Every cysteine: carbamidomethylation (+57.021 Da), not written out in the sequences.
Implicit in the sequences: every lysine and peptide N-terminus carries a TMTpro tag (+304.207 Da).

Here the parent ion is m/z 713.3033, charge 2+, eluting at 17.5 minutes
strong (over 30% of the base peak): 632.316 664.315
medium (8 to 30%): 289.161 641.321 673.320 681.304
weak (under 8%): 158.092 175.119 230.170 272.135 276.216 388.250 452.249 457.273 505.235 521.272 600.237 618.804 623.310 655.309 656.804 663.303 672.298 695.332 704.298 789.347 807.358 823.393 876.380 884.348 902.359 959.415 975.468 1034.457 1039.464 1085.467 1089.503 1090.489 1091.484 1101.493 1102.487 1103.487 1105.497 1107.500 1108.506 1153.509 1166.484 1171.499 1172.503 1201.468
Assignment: M(ox)S(ph)GSASSENR
Certainty: very likely
Lower-ranked matches: none
Mods: oxidation on M1 and phosphorylation on S2; Formula: C45[13C]7H90N15[15N]2O25PS; Calculated monoisotopic mass: 1424.5928 Da; Bonds covered: 6 of 9; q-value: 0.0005; Species: Homo sapiens; Order not shown by the fragments: G3-S4, A5-S6, S7-E8
Peak identities: y1-NH3 at 158.09, y1 at 175.12, y2-NH3 at 272.14, y2 at 289.16, b1 at 452.25, y4 at 505.24, b2-H3PO4 at 521.27, y6 at 663.30, p-H3PO4^2+ at 664.32, p-CH4SO^2+ at 681.30, p-H2O^2+ at 704.30, y8-H2O at 789.35, y8 at 807.36, b6-H3PO4 at 823.39, y9-H3PO4 at 876.38, b8-H3PO4 at 1039.46, b9-H3PO4 at 1153.51

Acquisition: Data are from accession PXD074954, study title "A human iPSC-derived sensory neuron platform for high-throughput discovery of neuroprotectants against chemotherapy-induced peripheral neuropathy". The sample under study is from Homo sapiens. Conditions of this sample: run type: fraction series; extract: Fe-NTA phosphopeptide enrichment; fraction: 19. Proteins were cut into peptides with trypsin. Setup: Orbitrap Ascend, HCD.